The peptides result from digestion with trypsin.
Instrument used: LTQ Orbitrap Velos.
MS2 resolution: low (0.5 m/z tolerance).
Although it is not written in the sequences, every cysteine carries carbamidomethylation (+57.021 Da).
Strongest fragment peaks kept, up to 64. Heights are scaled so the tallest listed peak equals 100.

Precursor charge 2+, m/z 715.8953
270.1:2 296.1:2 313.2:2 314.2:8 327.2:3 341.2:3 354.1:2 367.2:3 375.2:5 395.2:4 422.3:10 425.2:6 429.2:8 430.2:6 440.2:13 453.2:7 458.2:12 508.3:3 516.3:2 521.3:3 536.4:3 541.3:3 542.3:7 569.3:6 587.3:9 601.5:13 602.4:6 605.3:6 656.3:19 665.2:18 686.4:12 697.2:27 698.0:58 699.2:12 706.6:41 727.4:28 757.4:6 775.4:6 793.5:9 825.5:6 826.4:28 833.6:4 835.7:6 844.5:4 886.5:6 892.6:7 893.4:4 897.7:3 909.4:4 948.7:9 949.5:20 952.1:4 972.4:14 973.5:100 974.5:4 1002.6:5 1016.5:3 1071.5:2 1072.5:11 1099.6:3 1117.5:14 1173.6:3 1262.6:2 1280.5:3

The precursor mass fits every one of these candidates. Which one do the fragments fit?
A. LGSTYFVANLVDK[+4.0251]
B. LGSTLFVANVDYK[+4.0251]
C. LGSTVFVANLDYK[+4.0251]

LGSTVFVANLDYK[+4.0251], option C. Matching the b and y ions to the spectrum gives 6 for A, 9 for B and 17 for C.

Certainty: very strong
Fragment matches:
m/z 314.2: y2
m/z 429.2: y3
m/z 542.3: y4
m/z 656.3: y5
m/z 727.4: y6
m/z 826.4: y7
m/z 973.5: y8
m/z 1072.5: y9
m/z 1173.6: y10
m/z 458.2: b5
m/z 605.3: b6
m/z 775.4: b8
m/z 1002.6: b10
m/z 1117.5: b11
m/z 1280.5: b12
m/z 296.1: y2-18
m/z 341.2: b4-18
m/z 440.2: b5-18
m/z 686.4: b7-18
m/z 757.4: b8-18
m/z 1099.6: b11-18
m/z 1262.6: b12-18
m/z 587.3: b6-18 or y10^2
m/z 706.6: p-18^2
m/z 974.5: y8 iso1